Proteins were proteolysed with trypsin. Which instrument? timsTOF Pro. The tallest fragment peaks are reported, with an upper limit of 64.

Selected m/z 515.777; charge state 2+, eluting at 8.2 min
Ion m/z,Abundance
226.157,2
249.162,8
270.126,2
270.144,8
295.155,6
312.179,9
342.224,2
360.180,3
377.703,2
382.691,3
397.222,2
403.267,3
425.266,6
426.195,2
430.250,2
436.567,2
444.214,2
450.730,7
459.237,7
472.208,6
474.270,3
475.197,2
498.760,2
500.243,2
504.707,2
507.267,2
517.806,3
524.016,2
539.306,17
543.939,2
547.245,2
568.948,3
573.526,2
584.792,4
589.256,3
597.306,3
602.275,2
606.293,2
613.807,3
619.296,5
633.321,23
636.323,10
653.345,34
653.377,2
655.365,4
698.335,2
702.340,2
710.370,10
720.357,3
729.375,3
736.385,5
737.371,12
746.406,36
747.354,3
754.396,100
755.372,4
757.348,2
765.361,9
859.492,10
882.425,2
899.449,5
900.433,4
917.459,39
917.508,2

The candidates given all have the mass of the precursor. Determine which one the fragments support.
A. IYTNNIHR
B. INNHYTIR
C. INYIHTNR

A = IYTNNIHR. Matched ions (b and y): 9 for A, 2 for B and 2 for C.

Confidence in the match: 99%
What each peak is:
754.396,y6
917.459,y7
653.345,y5
539.306,y4
737.371,y6-NH3
636.323,y5-NH3
312.179,y2
249.162,a2
459.237,y7²⁺
295.155,y2-NH3
425.266,y3
736.385,y6-H2O
899.449,y7-H2O
900.433,y7-NH3
589.256,b5-NH3
702.340,b6-NH3
377.703,y6²⁺
507.267,prec-NH3²⁺
606.293,b5